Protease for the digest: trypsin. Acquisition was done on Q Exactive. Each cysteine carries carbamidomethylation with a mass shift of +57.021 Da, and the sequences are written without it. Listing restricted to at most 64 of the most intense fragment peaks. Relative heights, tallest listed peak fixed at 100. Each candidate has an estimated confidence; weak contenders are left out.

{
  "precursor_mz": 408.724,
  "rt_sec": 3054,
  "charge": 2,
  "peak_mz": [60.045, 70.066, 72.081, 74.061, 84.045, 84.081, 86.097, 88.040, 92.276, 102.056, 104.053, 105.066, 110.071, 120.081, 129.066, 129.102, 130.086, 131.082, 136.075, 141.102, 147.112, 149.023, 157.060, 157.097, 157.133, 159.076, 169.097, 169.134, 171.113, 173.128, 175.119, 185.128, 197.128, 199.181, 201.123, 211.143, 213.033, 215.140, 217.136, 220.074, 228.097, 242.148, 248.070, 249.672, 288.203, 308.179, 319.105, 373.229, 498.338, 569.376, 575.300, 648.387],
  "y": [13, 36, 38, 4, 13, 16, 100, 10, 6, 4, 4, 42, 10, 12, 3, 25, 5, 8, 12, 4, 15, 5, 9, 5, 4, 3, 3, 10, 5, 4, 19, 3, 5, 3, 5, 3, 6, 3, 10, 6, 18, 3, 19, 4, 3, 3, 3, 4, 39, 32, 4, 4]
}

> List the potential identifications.
1. SCAPIIR (0.90)

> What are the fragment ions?
86.097,L/I immonium
498.338,y(4)
70.066,P immonium
569.376,y(5)
248.070,b(2)
175.119,y(1)
60.045,a(1)
220.074,a(2)
141.102,int(AP-CO)
249.672,y(4)²⁺
211.143,int(PI)
169.097,int(AP)
288.203,y(2)
319.105,b(3)

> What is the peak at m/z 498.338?
The peak at m/z 498.338 is the ion y(4), which here means the last 4 residues (PIIR), charge 1+.

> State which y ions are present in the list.
y1, y2, y4 and y5.

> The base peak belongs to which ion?
The ion observed at m/z 86.097 is L/I immonium. It represents the immonium ion of leucine or isoleucine.

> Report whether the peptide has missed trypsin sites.
Missed cleavages: none.